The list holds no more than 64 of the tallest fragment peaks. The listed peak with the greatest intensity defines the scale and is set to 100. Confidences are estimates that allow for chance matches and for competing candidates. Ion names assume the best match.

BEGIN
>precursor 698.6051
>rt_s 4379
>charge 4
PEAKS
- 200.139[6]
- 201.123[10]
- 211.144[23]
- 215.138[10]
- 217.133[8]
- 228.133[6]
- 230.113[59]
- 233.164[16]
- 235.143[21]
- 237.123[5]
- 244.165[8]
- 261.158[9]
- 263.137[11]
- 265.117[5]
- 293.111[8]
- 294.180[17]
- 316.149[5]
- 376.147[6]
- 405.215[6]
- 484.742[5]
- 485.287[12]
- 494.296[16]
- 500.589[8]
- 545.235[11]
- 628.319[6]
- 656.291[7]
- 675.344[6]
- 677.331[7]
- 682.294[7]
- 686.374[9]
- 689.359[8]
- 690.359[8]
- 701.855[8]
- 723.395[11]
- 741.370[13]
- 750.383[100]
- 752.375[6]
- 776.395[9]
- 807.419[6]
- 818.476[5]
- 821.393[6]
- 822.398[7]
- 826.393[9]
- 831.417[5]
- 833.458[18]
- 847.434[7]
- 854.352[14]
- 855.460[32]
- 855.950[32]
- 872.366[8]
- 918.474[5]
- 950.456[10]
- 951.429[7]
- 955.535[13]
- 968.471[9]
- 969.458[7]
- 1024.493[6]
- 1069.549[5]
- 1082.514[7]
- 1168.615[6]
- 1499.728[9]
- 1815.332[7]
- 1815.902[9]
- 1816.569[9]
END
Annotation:
ion	m/z
y13^2	750.383
y15^2	855.460
a2	235.143
y2	294.180
b7-H2O	854.352
y13-H2O^2	741.370
y8	955.535
internal-PFGQD	545.235
b2	263.137
y13^3	500.589
b7	872.366
y12^2	701.855
b9	1082.514
internal-PFGQDH	682.294
b5	656.291
y11^2	628.319
y3-H2O	405.215
y7	818.476
Potential peptides:
  VYETYESPLPIPFGQDHGPLKEFK (0.90)
Modified residues: none
Formula: C132H191N29O38
Monoisotopic mass: 2790.3905 Da
Mass error: +0.3 ppm
Bonds covered: 10 of 23
Protein match: tRNA-splicing endonuclease subunit Sen2 (TSEN2, Q8NCE0)
Location: 15-38

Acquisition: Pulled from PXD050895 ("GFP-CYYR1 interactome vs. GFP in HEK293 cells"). Material from Homo sapiens was analysed. Sample details: strain: HEK293; material: cell lysate; extract: GFP-Trap affinity pull-down. Protein cleavage by trypsin. Instrument: Q Exactive HF-X; fragmentation: HCD.